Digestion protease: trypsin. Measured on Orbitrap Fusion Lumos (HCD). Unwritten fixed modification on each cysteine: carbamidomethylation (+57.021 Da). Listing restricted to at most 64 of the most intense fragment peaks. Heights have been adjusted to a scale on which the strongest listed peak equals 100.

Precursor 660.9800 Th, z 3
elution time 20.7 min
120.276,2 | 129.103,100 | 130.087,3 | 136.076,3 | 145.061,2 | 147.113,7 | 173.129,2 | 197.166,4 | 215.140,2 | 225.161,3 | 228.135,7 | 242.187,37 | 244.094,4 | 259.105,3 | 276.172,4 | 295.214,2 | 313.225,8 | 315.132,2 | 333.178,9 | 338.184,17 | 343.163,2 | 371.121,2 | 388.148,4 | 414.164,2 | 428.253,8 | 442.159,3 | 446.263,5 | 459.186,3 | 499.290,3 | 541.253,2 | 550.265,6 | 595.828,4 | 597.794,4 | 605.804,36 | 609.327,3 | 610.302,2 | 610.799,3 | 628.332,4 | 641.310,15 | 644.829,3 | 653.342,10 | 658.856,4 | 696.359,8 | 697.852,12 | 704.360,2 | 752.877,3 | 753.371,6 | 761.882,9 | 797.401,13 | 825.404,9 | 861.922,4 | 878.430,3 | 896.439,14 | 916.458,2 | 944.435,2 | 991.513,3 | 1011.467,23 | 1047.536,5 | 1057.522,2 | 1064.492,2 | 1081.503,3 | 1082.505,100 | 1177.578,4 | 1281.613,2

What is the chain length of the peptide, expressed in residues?
A total of 18 residues.

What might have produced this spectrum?
SGNEAQISIDSNSKPDYR
Estimated probability: 99%

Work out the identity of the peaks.
imm Y: 136.076
b2: 145.061
b3: 259.105
internal NEA: 315.132
y2: 338.184
b4-NH3: 371.121
b4: 388.148
b5-NH3: 442.159
b5: 459.186
y9^2: 541.253
y4: 550.265
y10^2: 597.794
y11^2: 641.310
y12^2: 697.852
y13-H2O^2: 752.877
y13-NH3^2: 753.371
y13^2: 761.882
y14^2: 797.401
y15^2: 861.922
y9: 1081.503
y11: 1281.613

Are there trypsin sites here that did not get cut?
Count: 0.

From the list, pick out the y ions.
y2, y4, y9, y10, y11, y12, y13, y14 and y15.

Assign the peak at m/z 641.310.
The ion observed at m/z 641.310 is y11^2. It represents the last 11 residues (SIDSNSKPDYR), charge 2+.